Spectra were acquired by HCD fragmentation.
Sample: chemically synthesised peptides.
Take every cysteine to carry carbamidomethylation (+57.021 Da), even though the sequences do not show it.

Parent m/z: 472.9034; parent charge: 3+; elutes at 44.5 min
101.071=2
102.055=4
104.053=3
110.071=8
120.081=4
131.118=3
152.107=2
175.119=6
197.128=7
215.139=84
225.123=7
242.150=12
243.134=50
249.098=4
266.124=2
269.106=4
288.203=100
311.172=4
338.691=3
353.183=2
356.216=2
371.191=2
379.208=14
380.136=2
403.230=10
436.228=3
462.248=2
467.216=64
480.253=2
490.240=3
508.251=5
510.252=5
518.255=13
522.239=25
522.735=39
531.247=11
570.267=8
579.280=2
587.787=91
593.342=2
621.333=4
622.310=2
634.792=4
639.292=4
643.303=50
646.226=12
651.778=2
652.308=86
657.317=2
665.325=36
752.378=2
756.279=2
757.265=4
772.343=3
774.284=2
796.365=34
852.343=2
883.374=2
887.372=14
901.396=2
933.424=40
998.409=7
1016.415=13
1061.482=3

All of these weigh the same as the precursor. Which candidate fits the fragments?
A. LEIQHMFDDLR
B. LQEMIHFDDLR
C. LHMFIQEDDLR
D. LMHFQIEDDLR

A. The number of matched b and y ions is 17 for A, 9 for B, 5 for C and 6 for D.

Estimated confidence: firm, 99%
Fragment assignments:
imm(Q): 101.071
imm(E): 102.055
imm(M): 104.053
imm(H): 110.071
imm(F): 120.081
y1: 175.119
a2: 215.139
b2-H2O: 225.123
int IQ: 242.150
b2: 243.134
int QH: 266.124
int HM: 269.106
y2: 288.203
b5++: 311.172
int EIQ-H2O: 353.183
b3: 356.216
int EIQ: 371.191
int IQH: 379.208
y3: 403.230
y7++: 467.216
int EIQH: 508.251
int IQHM: 510.252
y4: 518.255
y8-H2O++: 522.239
y8-NH3++: 522.735
y8++: 531.247
y9++: 587.787
a5: 593.342
b5: 621.333
y10-H2O++: 643.303
y10++: 652.308
y5: 665.325
b6: 752.378
y6: 796.365
y7: 933.424
y8: 1061.482